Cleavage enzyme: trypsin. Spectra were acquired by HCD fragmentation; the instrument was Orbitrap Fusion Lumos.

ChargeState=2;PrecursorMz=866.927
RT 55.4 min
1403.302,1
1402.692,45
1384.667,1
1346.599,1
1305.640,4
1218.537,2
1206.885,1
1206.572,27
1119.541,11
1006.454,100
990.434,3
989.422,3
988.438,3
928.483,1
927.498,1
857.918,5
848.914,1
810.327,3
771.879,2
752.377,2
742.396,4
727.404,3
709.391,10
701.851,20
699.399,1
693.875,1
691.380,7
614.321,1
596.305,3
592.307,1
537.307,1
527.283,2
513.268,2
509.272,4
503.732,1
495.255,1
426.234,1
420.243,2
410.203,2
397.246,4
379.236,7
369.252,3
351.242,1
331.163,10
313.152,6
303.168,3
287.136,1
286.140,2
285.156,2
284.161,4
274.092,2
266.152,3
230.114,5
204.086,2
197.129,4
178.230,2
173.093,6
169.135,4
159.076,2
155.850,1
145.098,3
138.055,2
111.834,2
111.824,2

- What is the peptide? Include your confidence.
  TAGTPVSIPVC(+57.02)DDSSVK, probability 0.99

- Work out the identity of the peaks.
  y(4) (420.243) | y(7) +C(+57.02)DD (810.327) | y(9) +PV (1006.454) | y(9)(2+) (503.732) | y(10) +I (1119.541) | y(11) +S (1206.572) | y(12) +V (1305.640) | y(13) +P (1402.692) | y(13)(2+) (701.851) | y(14)(2+) +T (752.377) | b(2) +TA (173.093) | b(3) +G (230.114) | b(4) +T (331.163) | b(6) +PV (527.283) | b(7) +S (614.321) | b(8) +I (727.404) | y(9)-H2O (988.438) | y(9)-NH3 (989.422) | y(15)-H2O(2+) (771.879) | b(4)-H2O (313.152) | b(5)-H2O (410.203) | b(6)-H2O (509.272) | b(7)-H2O (596.305) | b(8)-H2O (709.391) | a(2) (145.098) | a(4) (303.168) | precursor-H2O(2+) (857.918) | int GT (159.076) | int PV-CO (169.135) | int PV (197.129) | int PVS-H2O (266.152) | int PVS (284.161) | int PVSI (397.246) | y(9)-NH3+i (990.434)